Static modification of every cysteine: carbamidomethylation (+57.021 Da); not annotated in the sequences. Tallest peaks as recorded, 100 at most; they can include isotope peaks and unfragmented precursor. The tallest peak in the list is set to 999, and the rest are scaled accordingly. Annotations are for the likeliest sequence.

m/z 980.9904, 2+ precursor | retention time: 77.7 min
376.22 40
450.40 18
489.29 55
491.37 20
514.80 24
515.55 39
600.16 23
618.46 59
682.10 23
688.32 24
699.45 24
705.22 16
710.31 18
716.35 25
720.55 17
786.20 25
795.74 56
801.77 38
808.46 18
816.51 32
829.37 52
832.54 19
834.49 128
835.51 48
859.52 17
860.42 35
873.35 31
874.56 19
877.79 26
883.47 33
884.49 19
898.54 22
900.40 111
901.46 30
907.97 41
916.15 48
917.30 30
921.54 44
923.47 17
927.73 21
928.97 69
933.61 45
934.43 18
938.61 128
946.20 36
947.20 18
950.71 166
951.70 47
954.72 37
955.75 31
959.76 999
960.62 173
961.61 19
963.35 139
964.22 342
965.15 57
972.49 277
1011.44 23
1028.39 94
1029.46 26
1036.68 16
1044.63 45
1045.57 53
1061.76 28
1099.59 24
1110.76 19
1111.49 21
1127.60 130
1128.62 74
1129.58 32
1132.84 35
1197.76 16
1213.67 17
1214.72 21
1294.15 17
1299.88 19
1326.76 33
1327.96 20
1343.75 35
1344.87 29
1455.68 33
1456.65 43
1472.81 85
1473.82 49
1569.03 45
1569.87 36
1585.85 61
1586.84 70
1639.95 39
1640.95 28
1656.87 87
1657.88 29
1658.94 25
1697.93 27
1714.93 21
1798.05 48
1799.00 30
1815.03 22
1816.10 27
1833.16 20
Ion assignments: 376.22 = y4+, 489.29 = y5+ +I, 618.46 = y6+ +E, 834.49 = y8+ +SE, 933.61 = y9+ +V, 916.15 = y17++, 716.35 = b6+, 829.37 = b7+ +L, 900.40 = b8+ +A, 1028.39 = b9+ +Q, 1127.60 = b10+ +V, 1214.72 = b11+ +S, 1343.75 = b12+ +E, 1472.81 = b13+ +E, 1656.87 = b15+ +IA, 1815.03 = b17+ +GT, 816.51 = y8-H2O+, 1044.63 = y10-NH3+, 699.45 = b6-NH3+, 883.47 = b8-NH3+, 1011.44 = b9-NH3+, 1326.76 = b12-NH3+, 1455.68 = b13-NH3+, 1639.95 = b15-NH3+, 688.32 = a6+, 1099.59 = a10+, 835.51 = y8+ isotope, 884.49 = b8-NH3+ isotope, 901.46 = b8+ isotope, 934.43 = y9+ isotope, 1029.46 = b9+ isotope, 1128.62 = b10+ isotope, 1344.87 = b12+ isotope, 1473.82 = b13+ isotope, 1640.95 = b15-NH3+ isotope, 1657.88 = b15+ isotope, 1816.10 = b17+ isotope
Candidate: [Carbamyl]-SNNSNRLAQVSEEIAGTK (prob. 0.85) / anything else (prob. 0.15)
Calculated monoisotopic mass: 1959.9610 Da | Matched intensity: 31% | Backbone bonds with an ion: 12 of 17 | Taxon: Bacillus subtilis | Neutral mass: 1959.966 Da | Residues whose order the peaks leave open: N2-R6, G16-T17

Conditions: Sampled organism(s): Bacillus subtilis subsp. subtilis str. 168. The sample: strain: 168 trp+; material: cells; extract: Lys-C digest; method: LTQ Orbitrap Elite, CID. Fragmentation method: CID. Expect fragment mass errors of up to 0.5 m/z.